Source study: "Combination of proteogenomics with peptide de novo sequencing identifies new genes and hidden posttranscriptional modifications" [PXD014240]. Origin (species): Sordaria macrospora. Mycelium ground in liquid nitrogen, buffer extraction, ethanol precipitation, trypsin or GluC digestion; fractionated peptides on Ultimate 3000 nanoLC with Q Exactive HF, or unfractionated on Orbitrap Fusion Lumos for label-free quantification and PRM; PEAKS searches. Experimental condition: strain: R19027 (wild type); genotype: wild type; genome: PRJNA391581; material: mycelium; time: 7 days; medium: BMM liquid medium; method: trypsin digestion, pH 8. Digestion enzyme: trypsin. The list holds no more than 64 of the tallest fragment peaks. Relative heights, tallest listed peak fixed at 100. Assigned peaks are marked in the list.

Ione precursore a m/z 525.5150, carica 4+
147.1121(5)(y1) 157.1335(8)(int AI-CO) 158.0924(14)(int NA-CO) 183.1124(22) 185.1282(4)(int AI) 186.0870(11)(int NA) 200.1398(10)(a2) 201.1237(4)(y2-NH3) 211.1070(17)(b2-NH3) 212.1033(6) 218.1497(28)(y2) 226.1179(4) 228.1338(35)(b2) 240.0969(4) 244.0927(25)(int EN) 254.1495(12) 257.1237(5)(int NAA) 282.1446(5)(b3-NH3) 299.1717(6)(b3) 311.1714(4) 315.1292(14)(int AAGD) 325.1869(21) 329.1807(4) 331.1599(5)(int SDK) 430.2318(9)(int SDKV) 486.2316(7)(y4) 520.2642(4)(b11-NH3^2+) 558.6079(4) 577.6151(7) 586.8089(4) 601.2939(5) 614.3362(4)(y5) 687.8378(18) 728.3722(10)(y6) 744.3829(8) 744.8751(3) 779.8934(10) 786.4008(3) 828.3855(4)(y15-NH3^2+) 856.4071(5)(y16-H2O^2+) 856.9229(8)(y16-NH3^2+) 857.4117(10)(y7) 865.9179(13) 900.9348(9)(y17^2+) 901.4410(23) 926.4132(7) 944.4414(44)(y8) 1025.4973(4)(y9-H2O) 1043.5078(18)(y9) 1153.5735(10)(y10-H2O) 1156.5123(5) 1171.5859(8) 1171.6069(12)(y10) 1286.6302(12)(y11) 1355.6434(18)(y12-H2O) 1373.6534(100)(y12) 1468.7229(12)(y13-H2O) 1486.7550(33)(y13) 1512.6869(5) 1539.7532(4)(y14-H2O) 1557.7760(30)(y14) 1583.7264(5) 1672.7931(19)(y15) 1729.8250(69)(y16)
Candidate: LNAAGDAISDKVSENKH[Oxidation]DAK
Assignment confidence: likely
Precursor neutral mass: 2098.031 Da